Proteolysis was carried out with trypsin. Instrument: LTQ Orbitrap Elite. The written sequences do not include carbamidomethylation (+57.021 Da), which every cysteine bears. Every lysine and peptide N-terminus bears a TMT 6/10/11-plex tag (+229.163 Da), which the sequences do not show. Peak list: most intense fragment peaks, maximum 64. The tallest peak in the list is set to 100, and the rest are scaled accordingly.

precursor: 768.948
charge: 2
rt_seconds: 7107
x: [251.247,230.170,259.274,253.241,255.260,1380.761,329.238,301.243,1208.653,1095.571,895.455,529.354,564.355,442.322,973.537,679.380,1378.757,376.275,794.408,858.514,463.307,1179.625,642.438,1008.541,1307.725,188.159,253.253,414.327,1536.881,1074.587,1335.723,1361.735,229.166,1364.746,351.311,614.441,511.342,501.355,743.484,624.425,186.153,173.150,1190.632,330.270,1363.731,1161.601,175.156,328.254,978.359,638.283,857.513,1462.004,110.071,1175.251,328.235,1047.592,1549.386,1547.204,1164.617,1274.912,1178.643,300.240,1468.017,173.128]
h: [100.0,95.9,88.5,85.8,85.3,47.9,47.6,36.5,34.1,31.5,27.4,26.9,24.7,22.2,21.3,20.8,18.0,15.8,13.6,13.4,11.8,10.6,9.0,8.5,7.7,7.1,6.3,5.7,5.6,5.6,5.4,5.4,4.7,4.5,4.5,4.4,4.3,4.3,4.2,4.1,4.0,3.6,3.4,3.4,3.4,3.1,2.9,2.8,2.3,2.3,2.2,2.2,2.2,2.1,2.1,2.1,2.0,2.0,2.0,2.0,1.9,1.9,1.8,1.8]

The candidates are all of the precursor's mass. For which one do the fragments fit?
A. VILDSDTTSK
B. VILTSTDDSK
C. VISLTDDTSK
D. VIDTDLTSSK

C, namely VISLTDDTSK.

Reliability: confident, 99%
Identified fragments: y1 376.275, y2 463.307, y3 564.355, y4 679.380, y5 794.408, y6 895.455, y7 1008.541, y8 1095.571, y9 1208.653, b1 329.238, b2 442.322, b3 529.354, b4 642.438, b5 743.484, b6 858.514, b7 973.537, b8 1074.587, b3-H2O 511.342, b4-H2O 624.425, a1 301.243, a2 414.327, a3 501.355, a4 614.441, prec 1536.881, whole tag 230.170